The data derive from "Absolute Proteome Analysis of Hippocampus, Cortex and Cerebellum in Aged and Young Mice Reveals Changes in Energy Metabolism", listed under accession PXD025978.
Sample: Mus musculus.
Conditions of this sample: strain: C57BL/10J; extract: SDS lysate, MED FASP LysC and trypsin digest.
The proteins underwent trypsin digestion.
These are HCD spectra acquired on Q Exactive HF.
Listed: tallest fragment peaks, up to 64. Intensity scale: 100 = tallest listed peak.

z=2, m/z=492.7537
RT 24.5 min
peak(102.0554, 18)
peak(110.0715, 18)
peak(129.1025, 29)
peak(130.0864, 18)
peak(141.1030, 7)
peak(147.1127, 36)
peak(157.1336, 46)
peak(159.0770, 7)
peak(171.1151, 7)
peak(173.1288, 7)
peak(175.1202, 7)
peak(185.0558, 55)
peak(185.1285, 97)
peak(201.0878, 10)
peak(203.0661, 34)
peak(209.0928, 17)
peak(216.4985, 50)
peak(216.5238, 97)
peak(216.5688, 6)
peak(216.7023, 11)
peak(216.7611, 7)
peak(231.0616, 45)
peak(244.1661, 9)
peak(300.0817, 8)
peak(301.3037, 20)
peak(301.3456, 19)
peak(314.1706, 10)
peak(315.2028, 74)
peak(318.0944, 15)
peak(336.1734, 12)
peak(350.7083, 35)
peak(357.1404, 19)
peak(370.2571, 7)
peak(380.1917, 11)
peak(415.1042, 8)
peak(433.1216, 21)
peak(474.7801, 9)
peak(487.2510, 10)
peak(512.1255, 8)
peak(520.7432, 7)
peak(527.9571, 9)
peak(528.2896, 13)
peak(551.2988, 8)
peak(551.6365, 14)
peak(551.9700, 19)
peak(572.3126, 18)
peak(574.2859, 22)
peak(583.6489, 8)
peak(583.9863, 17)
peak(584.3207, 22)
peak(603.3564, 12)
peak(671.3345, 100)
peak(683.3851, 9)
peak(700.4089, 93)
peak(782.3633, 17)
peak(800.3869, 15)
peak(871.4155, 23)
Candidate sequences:
#1 LAEPSGDPAK | 99%
PTMs: none; Chemical formula: C42H69N11O16; Calculated monoisotopic mass: 983.4924 Da; Matched intensity: 39%; From protein: 14 kDa phosphohistidine phosphatase (Phpt1, Q9DAK9); Precursor neutral mass: 983.493 Da; Termini: one end was not made by the enzyme; Order not fixed by the main ion series: G6-D7, P8-A9
Assignments: E immonium at 102.0554 | y1-H2O+ at 129.1025 | y1-NH3+ at 130.0864 | y1+ at 147.1127 | a2+ at 157.1336 | b2+ at 185.1285 | b3+ at 314.1706 | y3+ at 315.2028 | y7++ at 336.1734 | internal PSGD at 357.1404 | y5+ at 487.2510 | y6+ at 574.2859 | y7+ at 671.3345 | y8-H2O+ at 782.3633 | y9+ at 871.4155